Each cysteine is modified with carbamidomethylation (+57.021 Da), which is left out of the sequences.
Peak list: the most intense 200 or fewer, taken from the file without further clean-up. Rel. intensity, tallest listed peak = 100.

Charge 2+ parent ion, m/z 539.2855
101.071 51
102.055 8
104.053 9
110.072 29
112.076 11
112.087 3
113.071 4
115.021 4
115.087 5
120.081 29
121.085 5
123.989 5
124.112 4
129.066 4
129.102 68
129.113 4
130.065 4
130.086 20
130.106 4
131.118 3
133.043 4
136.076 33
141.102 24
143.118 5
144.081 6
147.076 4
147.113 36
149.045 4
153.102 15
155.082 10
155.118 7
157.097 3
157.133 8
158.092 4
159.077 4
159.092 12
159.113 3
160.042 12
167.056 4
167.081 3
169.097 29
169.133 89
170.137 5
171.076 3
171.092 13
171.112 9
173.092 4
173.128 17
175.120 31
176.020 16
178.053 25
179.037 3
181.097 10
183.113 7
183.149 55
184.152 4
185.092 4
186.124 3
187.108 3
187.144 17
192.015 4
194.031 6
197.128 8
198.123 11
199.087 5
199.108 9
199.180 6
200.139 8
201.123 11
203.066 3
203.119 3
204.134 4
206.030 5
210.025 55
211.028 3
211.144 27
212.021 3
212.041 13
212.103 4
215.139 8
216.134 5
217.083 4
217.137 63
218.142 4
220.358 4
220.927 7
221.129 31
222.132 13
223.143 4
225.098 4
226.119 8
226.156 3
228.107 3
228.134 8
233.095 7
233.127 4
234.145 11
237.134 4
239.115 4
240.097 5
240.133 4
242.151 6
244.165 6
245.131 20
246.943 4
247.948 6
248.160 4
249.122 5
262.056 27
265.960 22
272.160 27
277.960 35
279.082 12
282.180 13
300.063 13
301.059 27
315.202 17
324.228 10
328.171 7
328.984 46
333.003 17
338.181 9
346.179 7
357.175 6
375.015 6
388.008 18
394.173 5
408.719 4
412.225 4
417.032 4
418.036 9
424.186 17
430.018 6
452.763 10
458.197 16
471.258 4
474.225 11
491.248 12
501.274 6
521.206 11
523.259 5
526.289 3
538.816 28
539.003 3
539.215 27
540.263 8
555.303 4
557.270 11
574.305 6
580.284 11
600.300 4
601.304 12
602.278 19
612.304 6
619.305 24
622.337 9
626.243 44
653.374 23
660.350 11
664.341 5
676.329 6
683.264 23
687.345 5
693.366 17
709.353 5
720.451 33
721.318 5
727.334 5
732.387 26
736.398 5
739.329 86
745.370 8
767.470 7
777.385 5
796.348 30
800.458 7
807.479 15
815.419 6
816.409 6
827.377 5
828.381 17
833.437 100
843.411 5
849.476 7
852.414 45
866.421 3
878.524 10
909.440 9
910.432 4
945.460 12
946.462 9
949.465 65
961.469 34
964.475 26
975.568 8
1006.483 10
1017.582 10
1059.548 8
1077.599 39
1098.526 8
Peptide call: LMTLQQESK
Match probability: 0.99
Modified residues: none; Elemental formula: C45H80N12O16S; Monoisotopic mass: 1076.5536 Da; Precursor mass error: +2.6 ppm; Explained intensity: 20%; Backbone bonds with an ion: 7 of 8; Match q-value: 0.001; Precursor neutral mass: 1076.556 Da; Stretches of unproven order: Q6-E7
Fragment annotation: Imm-Q = 101.071 | Imm-E = 102.055 | Imm-M = 104.053 | y1-H2O = 129.102 | y1-NH3 = 130.086 | y1 = 147.113 | y2-H2O = 216.134 | a2 = 217.137 | a2 iso1 = 218.142 | y2 = 234.145 | b2 = 245.131 | b3-H2O = 328.171 | b3 = 346.179 | y4 = 491.248 | y5-NH3 = 602.278 | y5 = 619.305 | y6 = 732.387 | y7-H2O = 815.419 | y7-NH3 = 816.409 | y7 = 833.437 | y8 = 964.475

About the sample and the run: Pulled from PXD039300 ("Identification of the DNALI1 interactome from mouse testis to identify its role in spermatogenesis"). In terms of species, the sample is from Mus musculus. Sample conditions: material: testis; genotype: wild type; treatment: anti-DNALI1 immunoprecipitation; extract: anti-DNALI1 immunoprecipitate; method: Orbitrap Fusion HCD DDA. The proteins were cleaved with trypsin. Fragment peaks have been charge-reduced to 1+ wherever their charge could be determined.